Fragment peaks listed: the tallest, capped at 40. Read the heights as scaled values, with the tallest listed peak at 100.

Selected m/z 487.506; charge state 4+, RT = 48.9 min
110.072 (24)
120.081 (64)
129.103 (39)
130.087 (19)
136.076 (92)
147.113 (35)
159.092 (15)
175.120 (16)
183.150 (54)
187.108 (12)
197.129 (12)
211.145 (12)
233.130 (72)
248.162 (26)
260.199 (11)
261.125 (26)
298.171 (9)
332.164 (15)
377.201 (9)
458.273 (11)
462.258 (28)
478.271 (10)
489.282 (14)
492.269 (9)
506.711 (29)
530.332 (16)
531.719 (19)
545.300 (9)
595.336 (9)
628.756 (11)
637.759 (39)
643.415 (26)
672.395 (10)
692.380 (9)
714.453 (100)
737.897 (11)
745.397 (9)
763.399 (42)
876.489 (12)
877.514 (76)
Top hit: unidentified
Precursor neutral mass: 1945.995 Da

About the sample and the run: The sample was digested using trypsin. Note that fragmentation was by HCD.